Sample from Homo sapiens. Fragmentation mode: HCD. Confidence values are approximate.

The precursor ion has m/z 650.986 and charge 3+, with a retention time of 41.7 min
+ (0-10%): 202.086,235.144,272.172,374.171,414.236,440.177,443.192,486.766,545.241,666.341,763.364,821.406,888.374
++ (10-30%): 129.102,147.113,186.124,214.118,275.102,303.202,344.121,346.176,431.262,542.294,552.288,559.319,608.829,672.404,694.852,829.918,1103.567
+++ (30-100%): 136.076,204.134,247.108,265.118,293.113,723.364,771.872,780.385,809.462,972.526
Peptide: EYVNGGDLMYHIQQVGK
P(correct): 99%
Elemental formula: C86H131N23O27S; Matched intensity: 86%; Backbone bonds with an ion: 15 of 16; Source protein: Protein kinase C alpha type (PRKCA, P17252); Location: 418-434; Observed mass: 1949.936 Da; Residues whose order the peaks leave open: E1-Y2
Fragment assignments: y1-H2O = 129.10, imm Y = 136.08, y1 = 147.11, y2-H2O = 186.12, y2 = 204.13, internal-VN = 214.12, a2 = 265.12, b2-H2O = 275.10, b2 = 293.11, y3 = 303.20, internal-NGGD = 344.12, b3-H2O = 374.17, y4-NH3 = 414.24, y4 = 431.26, y8++ = 486.77, y5-NH3 = 542.29, b5-H2O = 545.24, y9++ = 552.29, y5 = 559.32, y10++ = 608.83, y11++ = 666.34, y6 = 672.40, y12++ = 694.85, y13++ = 723.36, y14-NH3++ = 771.87, y14++ = 780.39, y7 = 809.46, y15-NH3++ = 821.41, y15++ = 829.92, y8 = 972.53, y9 = 1103.57